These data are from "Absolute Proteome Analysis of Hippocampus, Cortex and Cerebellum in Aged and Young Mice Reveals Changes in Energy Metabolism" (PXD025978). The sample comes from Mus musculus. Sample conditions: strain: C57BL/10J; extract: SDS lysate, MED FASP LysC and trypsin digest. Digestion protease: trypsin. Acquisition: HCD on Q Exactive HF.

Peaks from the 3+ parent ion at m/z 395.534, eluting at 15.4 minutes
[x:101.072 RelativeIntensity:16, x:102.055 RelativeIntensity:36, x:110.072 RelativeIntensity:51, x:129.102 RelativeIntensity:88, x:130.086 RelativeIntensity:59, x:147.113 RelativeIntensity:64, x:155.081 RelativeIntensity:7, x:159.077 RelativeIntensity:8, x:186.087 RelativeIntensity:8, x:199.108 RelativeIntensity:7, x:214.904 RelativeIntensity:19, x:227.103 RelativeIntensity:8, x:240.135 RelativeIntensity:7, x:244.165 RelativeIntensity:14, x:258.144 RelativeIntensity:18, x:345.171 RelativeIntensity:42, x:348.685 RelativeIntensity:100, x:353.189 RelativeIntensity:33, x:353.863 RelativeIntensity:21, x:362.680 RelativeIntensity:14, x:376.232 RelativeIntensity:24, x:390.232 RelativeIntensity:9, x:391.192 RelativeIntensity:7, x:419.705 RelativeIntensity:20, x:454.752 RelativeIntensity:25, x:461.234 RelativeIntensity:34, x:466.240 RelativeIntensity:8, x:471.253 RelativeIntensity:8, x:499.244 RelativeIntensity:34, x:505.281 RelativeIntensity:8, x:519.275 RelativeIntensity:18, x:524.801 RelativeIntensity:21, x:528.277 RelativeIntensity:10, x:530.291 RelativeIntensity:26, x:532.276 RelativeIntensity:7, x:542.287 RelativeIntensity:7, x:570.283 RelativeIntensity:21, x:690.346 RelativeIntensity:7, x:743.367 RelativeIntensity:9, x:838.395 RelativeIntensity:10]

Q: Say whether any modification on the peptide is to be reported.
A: Yes. To be listed: dehydration on T7.

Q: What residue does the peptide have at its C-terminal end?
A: K, that is, lysine.

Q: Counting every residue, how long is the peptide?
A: Its length is 13 residues.

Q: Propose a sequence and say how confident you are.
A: RMGPGAT[Dehydrated]AGGAEK
Confidence: probable, 90%

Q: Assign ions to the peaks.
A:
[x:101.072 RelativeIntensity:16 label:?, x:102.055 RelativeIntensity:36 label:immonium E, x:110.072 RelativeIntensity:51 label:?, x:129.102 RelativeIntensity:88 label:y1-H2O+, x:130.086 RelativeIntensity:59 label:y1-NH3+, x:147.113 RelativeIntensity:64 label:y1+, x:155.081 RelativeIntensity:7 label:?, x:159.077 RelativeIntensity:8 label:?, x:186.087 RelativeIntensity:8 label:internal-AGG, x:199.108 RelativeIntensity:7 label:?, x:214.904 RelativeIntensity:19 label:?, x:227.103 RelativeIntensity:8 label:?, x:240.135 RelativeIntensity:7 label:?, x:244.165 RelativeIntensity:14 label:?, x:258.144 RelativeIntensity:18 label:y2-H2O+, x:345.171 RelativeIntensity:42 label:b3+, x:348.685 RelativeIntensity:100 label:?, x:353.189 RelativeIntensity:33 label:?, x:353.863 RelativeIntensity:21 label:?, x:362.680 RelativeIntensity:14 label:b8++, x:376.232 RelativeIntensity:24 label:?, x:390.232 RelativeIntensity:9 label:?, x:391.192 RelativeIntensity:7 label:b9++, x:419.705 RelativeIntensity:20 label:b10++, x:454.752 RelativeIntensity:25 label:?, x:461.234 RelativeIntensity:34 label:y5+, x:466.240 RelativeIntensity:8 label:?, x:471.253 RelativeIntensity:8 label:a5+, x:499.244 RelativeIntensity:34 label:b5+, x:505.281 RelativeIntensity:8 label:?, x:519.275 RelativeIntensity:18 label:?, x:524.801 RelativeIntensity:21 label:?, x:528.277 RelativeIntensity:10 label:?, x:530.291 RelativeIntensity:26 label:?, x:532.276 RelativeIntensity:7 label:y6+, x:542.287 RelativeIntensity:7 label:a6+, x:570.283 RelativeIntensity:21 label:b6+, x:690.346 RelativeIntensity:7 label:?, x:743.367 RelativeIntensity:9 label:y9+, x:838.395 RelativeIntensity:10 label:b10+]

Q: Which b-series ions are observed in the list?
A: b3, b5, b6, b8, b9 and b10.